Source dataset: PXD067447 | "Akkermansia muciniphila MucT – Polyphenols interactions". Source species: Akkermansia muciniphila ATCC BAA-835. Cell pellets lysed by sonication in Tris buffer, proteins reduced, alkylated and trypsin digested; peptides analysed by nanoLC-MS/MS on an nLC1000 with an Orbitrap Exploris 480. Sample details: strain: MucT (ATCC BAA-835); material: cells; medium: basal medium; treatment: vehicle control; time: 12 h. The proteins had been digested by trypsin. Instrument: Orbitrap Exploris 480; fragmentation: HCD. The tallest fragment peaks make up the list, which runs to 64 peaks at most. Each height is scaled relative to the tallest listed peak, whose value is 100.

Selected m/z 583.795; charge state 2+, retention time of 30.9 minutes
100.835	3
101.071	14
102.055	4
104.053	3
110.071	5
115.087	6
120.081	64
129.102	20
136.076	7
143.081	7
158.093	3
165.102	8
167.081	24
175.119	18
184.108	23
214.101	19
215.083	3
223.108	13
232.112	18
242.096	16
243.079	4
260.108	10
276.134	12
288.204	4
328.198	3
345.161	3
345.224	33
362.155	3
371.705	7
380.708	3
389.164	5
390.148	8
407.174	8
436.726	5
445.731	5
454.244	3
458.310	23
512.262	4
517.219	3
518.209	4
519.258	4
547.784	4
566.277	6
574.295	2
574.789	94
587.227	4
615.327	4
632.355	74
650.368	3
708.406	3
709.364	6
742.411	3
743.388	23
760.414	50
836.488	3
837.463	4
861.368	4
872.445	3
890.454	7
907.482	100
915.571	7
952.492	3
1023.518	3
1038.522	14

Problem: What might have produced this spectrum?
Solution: QMFQC(+71.04)LGLR
Assignment confidence: 90%
Other possibilities: none

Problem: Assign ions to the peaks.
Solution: 175.119: y1+; 288.204: y2+; 345.224: y3+; 458.310: y4+; 632.355: y5+; 760.414: y6+; 380.708: y6++; 907.482: y7+; 454.244: y7++; 1038.522: y8+; 260.108: b2+; 407.174: b3+; 158.093: y1-NH3+; 328.198: y3-NH3+; 615.327: y5-NH3+; 743.388: y6-NH3+; 890.454: y7-NH3+; 445.731: y7-NH3++; 242.096: b2-H2O+; 243.079: b2-NH3+; 389.164: b3-H2O+; 390.148: b3-NH3+; 517.219: b4-H2O+; 518.209: b4-NH3+; 861.368: b7-H2O+; 101.071: a1+; 232.112: a2+; 574.789: precursor-H2O++; 276.134: int(FQ); 345.161: int(C(+71.04)LG); 104.053: imm M; 120.081: imm F

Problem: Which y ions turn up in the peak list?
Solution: y1, y2, y3, y4, y5, y6, y7 and y8.

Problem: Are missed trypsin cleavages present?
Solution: Zero.

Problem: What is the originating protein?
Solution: Pseudouridine synthase (Amuc_0242, B2UMD6), residues 198 to 206.

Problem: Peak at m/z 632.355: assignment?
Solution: The m/z 632.355 peak is y5+, meaning the last 5 residues (CLGLR), charge 1+.